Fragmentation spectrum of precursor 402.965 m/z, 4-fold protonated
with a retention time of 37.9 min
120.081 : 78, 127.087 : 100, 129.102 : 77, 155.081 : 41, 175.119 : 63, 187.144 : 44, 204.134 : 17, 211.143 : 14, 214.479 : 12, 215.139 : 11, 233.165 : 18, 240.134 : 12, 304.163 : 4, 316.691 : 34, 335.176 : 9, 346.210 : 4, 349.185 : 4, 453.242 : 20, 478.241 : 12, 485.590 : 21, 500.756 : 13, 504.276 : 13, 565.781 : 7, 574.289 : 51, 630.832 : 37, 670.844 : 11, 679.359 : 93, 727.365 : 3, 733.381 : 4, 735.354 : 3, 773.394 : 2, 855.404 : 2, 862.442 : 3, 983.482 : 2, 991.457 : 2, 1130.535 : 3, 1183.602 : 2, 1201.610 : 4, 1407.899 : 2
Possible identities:
- GPPPLFQQHRFER, almost certain, 99%
Calculated monoisotopic mass: 1607.8321 Da | Intensity explained: 66% | Bonds covered: 7 of 12 | Neutral mass: 1607.831 Da | Order not fixed by the main ion series: G1-P2, Q7-F11
Fragment ions: 120.08 -> immonium F; 127.09 -> a(2); 155.08 -> b(2); 175.12 -> y(1); 211.14 -> internal PL; 304.16 -> y(2); 349.19 -> b(4); 453.24 -> y(10)^3; 485.59 -> y(11)^3; 500.76 -> y(7)^2; 565.78 -> y(8)-17^2; 574.29 -> y(8)^2; 630.83 -> y(9)^2; 670.84 -> y(10)-17^2; 679.36 -> y(10)^2; 727.37 -> y(5)-17; 983.48 -> y(7)-17

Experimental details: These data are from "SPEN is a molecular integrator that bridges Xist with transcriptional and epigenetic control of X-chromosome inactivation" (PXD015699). Sample organism: Mus musculus. Protease used: trypsin. Tandem mass spectra were obtained on Q Exactive HF-X by means of HCD fragmentation.